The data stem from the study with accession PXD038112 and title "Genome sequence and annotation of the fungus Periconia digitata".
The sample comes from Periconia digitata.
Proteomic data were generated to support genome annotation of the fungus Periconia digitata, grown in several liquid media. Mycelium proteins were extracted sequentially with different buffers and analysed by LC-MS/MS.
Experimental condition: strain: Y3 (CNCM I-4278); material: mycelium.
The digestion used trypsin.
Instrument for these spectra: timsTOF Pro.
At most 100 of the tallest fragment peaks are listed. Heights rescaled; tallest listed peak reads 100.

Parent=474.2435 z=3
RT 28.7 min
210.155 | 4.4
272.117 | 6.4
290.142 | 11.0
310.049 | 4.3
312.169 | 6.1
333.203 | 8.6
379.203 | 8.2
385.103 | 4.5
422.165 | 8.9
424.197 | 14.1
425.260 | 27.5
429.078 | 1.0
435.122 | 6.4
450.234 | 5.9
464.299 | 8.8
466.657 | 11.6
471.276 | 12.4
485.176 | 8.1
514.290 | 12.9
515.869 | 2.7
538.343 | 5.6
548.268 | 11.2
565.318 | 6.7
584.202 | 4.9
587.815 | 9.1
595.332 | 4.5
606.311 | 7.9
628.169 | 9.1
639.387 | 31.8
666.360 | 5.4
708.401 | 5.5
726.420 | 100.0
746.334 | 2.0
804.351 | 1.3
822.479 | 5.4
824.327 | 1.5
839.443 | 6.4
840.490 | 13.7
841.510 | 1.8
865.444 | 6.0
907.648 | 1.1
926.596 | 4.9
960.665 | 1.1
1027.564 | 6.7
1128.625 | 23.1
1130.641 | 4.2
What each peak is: 312.169 (y_2), 425.260 (y_3), 538.343 (y_4), 639.387 (y_5), 726.420 (y_6), 1027.564 (y_9), 514.290 (y_9++), 1128.625 (y_10), 708.401 (y_6-H2O), 822.479 (y_7-NH3)
Match: EYTSTLSTLLHR
Estimated confidence: 99%
Theoretical neutral mass: 1419.7358 Da
Precursor error: -19.1 ppm
Explained intensity: 49%
Source protein: Aminomethyltransferase (PDIGIT_LOCUS7318, A0A9W4UDL8)
Residues: 188-199
Species: Periconia digitata
Measured neutral mass: 1419.709 Da
Stretches of unproven order: E1-Y2, S4-L6, H11-R12